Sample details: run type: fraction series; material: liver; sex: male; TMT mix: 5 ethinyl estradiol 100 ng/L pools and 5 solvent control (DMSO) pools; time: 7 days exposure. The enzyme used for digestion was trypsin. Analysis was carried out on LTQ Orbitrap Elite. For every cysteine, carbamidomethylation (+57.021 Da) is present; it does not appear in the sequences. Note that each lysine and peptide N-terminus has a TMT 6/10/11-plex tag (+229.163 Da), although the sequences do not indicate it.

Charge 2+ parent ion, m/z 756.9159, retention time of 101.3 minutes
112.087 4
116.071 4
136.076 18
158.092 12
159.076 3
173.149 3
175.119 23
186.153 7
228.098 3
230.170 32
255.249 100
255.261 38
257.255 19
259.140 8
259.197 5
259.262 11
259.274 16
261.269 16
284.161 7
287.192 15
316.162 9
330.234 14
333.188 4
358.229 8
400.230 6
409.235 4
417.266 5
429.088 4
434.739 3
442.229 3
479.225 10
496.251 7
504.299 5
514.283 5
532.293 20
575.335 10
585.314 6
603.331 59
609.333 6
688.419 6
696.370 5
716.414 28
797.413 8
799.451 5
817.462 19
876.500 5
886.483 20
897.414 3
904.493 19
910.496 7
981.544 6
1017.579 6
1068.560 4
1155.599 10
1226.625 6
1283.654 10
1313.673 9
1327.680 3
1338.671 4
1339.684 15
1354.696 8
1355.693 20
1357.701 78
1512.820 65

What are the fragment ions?
1512.820 precursor | 603.331 b5 | 230.170 tag ion | 716.414 b6 | 175.119 y1 | 532.293 b4 | 886.483 b8-H2O | 817.462 b7 | 904.493 b8 | 136.076 immonium Y | 287.192 b1 | 330.234 a2 | 158.092 y1-NH3 | 1155.599 y11 | 575.335 a5 | 479.225 y4-NH3 | 316.162 y3-NH3 | 358.229 b2 | 259.140 y2-NH3 | 797.413 y7 | 910.496 y8 | 496.251 y4 | 609.333 y5 | 981.544 y9 | 1017.579 b9 | 688.419 a6 | 585.314 b5-H2O | 259.197 a1 | 696.370 y6 | 799.451 b7-H2O | 876.500 a8 | 514.283 b4-H2O | 504.299 a4 | 417.266 a3 | 333.188 y3 | 1068.560 y10 | 112.087 immonium R-NH3 | 159.076 internal AS

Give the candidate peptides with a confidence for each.
GASSALTSLYGTR (confident)

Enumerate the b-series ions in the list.
b1, b2, b4, b5, b6, b7, b8 and b9.

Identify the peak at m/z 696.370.
mz=696.370; ion=y6; description=the last 6 residues (SLYGTR), charge 1+

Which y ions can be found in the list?
y1, y3, y4, y5, y6, y7, y8, y9, y10 and y11.